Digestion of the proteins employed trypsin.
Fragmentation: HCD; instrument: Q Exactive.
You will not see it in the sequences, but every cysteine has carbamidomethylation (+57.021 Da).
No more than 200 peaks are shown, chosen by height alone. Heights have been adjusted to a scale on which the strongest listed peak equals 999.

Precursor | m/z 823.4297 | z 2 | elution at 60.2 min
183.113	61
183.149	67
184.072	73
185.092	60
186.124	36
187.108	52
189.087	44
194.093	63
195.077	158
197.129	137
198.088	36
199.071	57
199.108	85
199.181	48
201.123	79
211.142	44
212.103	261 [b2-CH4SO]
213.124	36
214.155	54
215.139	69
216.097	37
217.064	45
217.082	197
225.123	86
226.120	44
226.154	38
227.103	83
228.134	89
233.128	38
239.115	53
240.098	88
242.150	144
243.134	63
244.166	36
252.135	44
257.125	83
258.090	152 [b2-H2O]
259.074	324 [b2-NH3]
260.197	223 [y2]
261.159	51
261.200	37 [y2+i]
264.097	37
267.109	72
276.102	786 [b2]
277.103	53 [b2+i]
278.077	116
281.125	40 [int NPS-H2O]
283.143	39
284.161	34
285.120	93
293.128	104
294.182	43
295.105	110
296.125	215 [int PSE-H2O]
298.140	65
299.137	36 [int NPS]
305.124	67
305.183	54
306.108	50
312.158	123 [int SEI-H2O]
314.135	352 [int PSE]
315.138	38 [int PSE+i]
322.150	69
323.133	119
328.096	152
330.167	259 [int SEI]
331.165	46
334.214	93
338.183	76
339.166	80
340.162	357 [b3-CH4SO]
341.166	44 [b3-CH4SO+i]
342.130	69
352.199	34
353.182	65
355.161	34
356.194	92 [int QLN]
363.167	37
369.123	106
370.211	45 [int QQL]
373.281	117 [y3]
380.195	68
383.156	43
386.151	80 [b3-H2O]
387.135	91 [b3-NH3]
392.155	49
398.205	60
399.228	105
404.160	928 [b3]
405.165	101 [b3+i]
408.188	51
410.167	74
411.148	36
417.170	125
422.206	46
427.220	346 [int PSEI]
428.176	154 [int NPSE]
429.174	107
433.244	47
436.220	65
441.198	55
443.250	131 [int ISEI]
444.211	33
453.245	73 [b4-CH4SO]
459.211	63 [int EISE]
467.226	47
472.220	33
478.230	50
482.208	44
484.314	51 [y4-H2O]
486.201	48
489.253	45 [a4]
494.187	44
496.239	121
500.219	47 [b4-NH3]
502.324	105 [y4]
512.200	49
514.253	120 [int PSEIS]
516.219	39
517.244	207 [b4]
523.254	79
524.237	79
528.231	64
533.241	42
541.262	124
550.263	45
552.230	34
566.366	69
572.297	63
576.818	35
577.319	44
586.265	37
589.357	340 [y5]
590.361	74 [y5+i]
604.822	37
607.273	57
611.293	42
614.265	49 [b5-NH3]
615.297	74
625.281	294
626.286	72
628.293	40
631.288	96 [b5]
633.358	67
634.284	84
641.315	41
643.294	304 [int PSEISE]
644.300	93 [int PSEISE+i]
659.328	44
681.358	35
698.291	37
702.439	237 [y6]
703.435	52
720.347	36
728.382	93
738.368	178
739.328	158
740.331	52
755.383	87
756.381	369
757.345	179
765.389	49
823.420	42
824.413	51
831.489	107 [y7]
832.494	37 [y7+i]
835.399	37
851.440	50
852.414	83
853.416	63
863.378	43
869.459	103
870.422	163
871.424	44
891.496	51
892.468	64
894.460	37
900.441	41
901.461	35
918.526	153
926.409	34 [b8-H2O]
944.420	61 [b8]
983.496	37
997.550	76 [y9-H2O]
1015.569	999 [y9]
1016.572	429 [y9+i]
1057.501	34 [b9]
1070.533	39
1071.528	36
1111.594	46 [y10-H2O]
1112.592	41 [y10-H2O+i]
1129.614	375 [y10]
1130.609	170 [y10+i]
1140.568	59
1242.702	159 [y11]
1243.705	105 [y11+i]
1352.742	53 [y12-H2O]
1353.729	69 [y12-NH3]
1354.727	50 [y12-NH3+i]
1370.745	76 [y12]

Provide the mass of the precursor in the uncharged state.
Take the m/z, subtract 1.00728, multiply what remains by 2, and you get 1644.845 Da.

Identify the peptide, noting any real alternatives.
M[Oxidation]QQLNPSEISEIIK [confident, 99%]

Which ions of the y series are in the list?
y2, y3, y4, y5, y6, y7, y9, y10, y11 and y12.